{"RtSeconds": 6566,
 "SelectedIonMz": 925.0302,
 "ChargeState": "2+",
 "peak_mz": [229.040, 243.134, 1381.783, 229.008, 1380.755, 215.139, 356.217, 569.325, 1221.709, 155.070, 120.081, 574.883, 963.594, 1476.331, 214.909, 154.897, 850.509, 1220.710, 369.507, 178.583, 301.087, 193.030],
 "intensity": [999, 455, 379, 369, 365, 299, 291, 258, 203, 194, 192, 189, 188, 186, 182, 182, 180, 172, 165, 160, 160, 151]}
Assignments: y8 850.509 | y9 +L 963.594 | y12 +SGI 1220.710 | y13 +C(+57.02) 1380.755 | b2 +EL 243.134 | b3 +L 356.217 | a2 215.139 | imm. F 120.081 | y12 M+1 1221.709
Peptide call: ELLIC(+57.02)SGILGSIFSIVK
Match confidence: very likely
Could also be: n/a
PTMs: carbamidomethylation on C5
Theoretical neutral mass: 1848.0431 Da
Explained intensity: 40%
Bonds covered: 6 of 16
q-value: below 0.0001
Source protein: Dedicator of cytokinesis protein 3 (DOCK3, Q8IZD9)
Location: 872-888
Observed mass: 1848.046 Da
Order taken from the database: E1-L2, S6-I8, G10-K17

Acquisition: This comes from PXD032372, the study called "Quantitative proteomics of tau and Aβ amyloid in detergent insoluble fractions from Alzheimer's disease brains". The sample material stems from Homo sapiens. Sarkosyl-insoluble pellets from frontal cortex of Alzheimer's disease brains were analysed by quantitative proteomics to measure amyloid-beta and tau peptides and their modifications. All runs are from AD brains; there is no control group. Conditions of this sample: material: frontal cortex; clinical group: Alzheimer's disease. Peptides were generated by digestion with trypsin. Measured on Orbitrap Eclipse (HCD).